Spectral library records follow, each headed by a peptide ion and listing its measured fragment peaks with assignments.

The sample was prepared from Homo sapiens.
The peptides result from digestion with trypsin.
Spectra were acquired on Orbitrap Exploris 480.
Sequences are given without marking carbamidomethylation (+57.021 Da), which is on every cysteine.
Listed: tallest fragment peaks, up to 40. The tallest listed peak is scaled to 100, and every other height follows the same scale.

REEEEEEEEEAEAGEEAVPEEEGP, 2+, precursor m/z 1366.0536
116.071|1 = y1
143.071|1
173.093|4 = y2
178.054|3
204.088|4
227.104|3 = int. PE
284.123|2 = y3-18
356.146|7 = int. PEE
366.141|1
413.169|1 = y4-18
431.177|3 = y4
485.190|16 = int. PEEE
524.203|1
542.212|10 = y5-18
639.266|4 = y6-18
657.275|100 = y6
756.343|6 = y7
802.324|2 = b6
888.826|1
931.366|2 = b7
956.419|2 = y9
988.383|3 = b17^2
1060.415|3 = b8
1142.491|3 = y11
1189.451|2 = b9
1213.512|2 = y12
1280.534|1
1280.996|1
1318.493|4 = b10
1389.541|3 = b11
1518.575|6 = b12
1534.993|1
1589.617|4 = b13
1775.701|1
1776.689|2
1904.729|2 = b16
1975.767|2 = b17
2047.845|2
2074.833|17 = b18
2076.754|8
Chance of being right: 99%

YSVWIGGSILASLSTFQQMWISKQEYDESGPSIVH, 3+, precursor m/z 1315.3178
136.076|9 = imm. Y
156.077|28 = y1
159.092|43 = imm. W
233.093|10 = b2-18
251.103|12 = b2
255.146|16 = y2
272.177|20 = int. WI-28
286.156|15 = int. VW
300.172|12 = int. WI
332.161|53 = b3-18
350.173|18 = b3
373.188|12 = int. SVW
468.262|11
486.273|11 = int. SVWI
508.257|35 = a4
518.241|9 = b4-18
536.252|59 = b4
552.317|9 = y5
609.338|13 = y6
621.342|22 = a5
631.327|22 = b5-18
649.337|33 = b5
696.372|10 = y7
825.413|14 = y8
832.404|10 = b8-18
945.487|14 = b9-18
1198.927|9 = y32^3
1299.117|21 = y22^2
1355.663|13 = y23^2
1399.178|33 = y24^2
1434.696|40 = y25^2
1490.740|9
1491.235|43 = y26^2
1547.776|15 = y27^2
1575.738|12 = y14
1591.291|11 = y28^2
1619.795|20 = y29^2
1647.839|15
1648.311|100 = y30^2
1704.851|27 = y31^2
Chance of being right: 99%